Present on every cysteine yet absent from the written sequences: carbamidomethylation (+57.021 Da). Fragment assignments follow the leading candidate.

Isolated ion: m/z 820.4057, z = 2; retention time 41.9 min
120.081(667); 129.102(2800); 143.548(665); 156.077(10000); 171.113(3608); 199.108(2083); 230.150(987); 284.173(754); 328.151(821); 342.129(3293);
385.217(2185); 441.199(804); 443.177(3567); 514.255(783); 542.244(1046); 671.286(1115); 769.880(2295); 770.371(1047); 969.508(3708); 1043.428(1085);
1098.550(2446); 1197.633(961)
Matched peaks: 156.077 [y1 +H], 284.173 [y2 +K], 385.217 [y3 +T], 969.508 [y8], 1098.550 [y9 +E], 1197.633 [y10 +V], 769.880 [y13++ +PED], 199.108 [b2 +TP], 328.151 [b3 +E], 443.177 [b4 +D], 542.244 [b5 +V], 671.286 [b6 +E], 1043.428 [b9 +GWE], 171.113 [a2], 230.150 [internal TK], 342.129 [internal PED], 441.199 [internal PEDV]
Top candidate: TPEDVEGWELVTKH [very strong]
PTMs: none; Chemical formula: C73H110N18O25; Theoretical neutral mass: 1638.7890 Da; Error: +4.8 ppm; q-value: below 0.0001; Order not shown by the fragments: G7-E9, L10-V11

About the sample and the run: The sample under study is from Amycolatopsis mediterranei S699. Conditions of this sample: material: cells. Cleavage enzyme: trypsin. Mass spectrometer used: Q Exactive.